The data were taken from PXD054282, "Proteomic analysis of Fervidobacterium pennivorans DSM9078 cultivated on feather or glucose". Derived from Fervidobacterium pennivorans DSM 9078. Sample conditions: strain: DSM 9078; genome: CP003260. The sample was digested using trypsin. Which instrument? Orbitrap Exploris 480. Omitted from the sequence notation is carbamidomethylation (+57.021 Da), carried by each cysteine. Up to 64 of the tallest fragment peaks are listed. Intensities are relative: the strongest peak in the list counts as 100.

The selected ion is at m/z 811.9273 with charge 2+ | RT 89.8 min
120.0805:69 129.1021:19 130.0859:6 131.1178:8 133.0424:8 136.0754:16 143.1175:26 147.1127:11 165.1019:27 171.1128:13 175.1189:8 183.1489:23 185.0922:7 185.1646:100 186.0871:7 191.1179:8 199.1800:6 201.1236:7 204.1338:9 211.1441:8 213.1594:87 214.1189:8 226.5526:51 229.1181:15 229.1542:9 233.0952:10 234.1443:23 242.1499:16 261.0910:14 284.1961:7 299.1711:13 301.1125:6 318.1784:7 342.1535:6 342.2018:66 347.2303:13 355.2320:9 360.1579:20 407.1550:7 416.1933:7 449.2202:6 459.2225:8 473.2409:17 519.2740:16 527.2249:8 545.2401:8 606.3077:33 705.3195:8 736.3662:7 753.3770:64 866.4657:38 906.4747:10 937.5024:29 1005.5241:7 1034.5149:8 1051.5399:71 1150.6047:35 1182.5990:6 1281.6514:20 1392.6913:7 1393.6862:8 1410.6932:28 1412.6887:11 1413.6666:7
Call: IVEMVNAIFSGDISK (secure)
PTMs: none; Elemental formula: C72H119N17O23S; Calculated mass: 1621.8385 Da; Explained intensity: 71%; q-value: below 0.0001; Protein: 4-hydroxy-tetrahydrodipicolinate synthase (dapA, H9UAA9); Taxon: Fervidobacterium pennivorans; Residues whose order the peaks leave open: I1-V2, G11-D12
Fragment assignments:
147.1127: y1
234.1443: y2
347.2303: y3
519.2740: y5
606.3077: y6
753.3770: y7
866.4657: y8
937.5024: y9
1051.5399: y10
1150.6047: y11
1281.6514: y12
1410.6932: y13
213.1594: b2
342.2018: b3
473.2409: b4
129.1021: y1-H2O
130.0859: y1-NH3
1034.5149: y10-NH3
1392.6913: y13-H2O
185.1646: a2
186.0871: internal-NA
201.1236: internal-IS
214.1189: internal-VN
229.1181: internal-VE
233.0952: internal-EM-CO
261.0910: internal-EM
299.1711: internal-NAI
360.1579: internal-VEM
407.1550: internal-FSGD
416.1933: internal-MVNA
120.0805: F immonium
1393.6862: y13-H2O 13C